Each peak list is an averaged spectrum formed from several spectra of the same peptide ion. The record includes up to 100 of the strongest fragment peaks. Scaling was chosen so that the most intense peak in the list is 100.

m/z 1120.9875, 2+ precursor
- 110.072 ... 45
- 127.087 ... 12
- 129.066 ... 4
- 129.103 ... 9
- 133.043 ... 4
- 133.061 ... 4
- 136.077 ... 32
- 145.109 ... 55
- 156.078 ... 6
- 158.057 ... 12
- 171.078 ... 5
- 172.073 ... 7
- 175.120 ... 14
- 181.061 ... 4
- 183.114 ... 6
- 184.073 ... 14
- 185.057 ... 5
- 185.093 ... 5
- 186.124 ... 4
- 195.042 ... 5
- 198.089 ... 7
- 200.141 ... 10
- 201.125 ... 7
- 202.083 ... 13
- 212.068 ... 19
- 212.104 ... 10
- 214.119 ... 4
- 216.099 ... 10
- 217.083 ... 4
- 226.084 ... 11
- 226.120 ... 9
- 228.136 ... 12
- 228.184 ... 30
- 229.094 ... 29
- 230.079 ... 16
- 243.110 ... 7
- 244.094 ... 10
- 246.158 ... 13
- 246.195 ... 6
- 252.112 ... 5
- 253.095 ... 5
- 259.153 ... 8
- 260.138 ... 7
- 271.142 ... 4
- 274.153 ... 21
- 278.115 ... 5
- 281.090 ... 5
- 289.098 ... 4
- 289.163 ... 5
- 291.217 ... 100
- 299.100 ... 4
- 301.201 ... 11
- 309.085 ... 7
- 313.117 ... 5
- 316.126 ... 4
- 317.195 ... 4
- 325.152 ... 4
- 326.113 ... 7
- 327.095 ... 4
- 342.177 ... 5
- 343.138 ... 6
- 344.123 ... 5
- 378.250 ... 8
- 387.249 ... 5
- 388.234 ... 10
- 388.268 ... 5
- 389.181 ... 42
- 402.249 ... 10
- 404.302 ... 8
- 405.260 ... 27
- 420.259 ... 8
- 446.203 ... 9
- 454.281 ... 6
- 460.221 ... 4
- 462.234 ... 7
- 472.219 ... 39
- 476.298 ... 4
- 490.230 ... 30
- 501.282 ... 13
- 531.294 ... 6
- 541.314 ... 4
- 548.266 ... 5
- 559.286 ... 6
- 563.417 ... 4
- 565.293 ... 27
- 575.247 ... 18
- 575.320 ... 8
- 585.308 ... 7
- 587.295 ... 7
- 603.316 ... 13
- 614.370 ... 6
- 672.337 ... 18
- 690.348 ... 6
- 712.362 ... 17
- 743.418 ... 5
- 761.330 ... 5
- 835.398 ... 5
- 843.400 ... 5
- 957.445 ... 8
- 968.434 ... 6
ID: [+144.1021]-EDTLSYDNSDNMFC[+57.0215]NK[+144.1021] [99%]
Matched intensity: 45%; Cleavages seen: 12 of 15; Taxon: Plasmodium falciparum; Residues whose order the peaks leave open: Y6-D7, N8-D10
Annotated peaks: y1 291.22, whole tag 145.11, b2 389.18, b3-H2O 472.22, immonium Y 136.08, b3 490.23, y2 405.26, y3 565.29, b1 274.15, b5-H2O 672.34, y4 712.36, b4 603.32, a1 246.16, y2-NH3 388.23, y6 957.45, a4 575.32, a3 462.23, b4-H2O 585.31, b5 690.35, b7 968.43, y5 843.40, b6-H2O 835.40, y3-NH3 548.27, y2-H2O 387.25, immonium C(cam) 133.04

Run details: Sample: Plasmodium falciparum. Fragmentation = HCD.